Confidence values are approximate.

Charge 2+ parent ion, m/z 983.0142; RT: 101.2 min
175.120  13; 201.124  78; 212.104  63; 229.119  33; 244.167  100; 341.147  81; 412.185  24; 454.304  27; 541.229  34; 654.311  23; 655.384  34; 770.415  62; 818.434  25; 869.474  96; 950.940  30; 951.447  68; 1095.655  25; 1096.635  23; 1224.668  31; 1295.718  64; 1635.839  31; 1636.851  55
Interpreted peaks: a2 at 201.124, internal PN at 212.104, b2 at 229.119, y2 at 244.167, internal PNE at 341.147, internal PNEA at 412.185, y4 at 454.304, internal PNEAE at 541.229, internal PNEAEI at 654.311, y6 at 655.384, y7 at 770.415, y15^2 at 818.434, y8 at 869.474, y10 at 1095.655, y11 at 1224.668, y12 at 1295.718, y15 at 1635.839, y15+i at 1636.851
Rank 1: DITPNEAEIIVDNSPLPK 99%
Chemical formula: C86H141N21O31 | Calculated monoisotopic mass: 1964.0102 Da | Cleavages seen: 10 of 17 | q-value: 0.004 | Neutral mass: 1964.014 Da | Order taken from the database: D1-I2, P4-E6, N13-S14, P15-L16, P17-K18

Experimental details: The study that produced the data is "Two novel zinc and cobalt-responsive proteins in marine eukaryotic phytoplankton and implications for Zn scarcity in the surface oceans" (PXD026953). Experimental condition: organism: Thalassiosira pseudonana; strain: CCMP1335; material: whole cells; treatment: cobalt added (no zinc); time: log phase; medium: EDTA-buffered trace metal seawater medium. Cleavage enzyme: trypsin. The instrument was Q Exactive.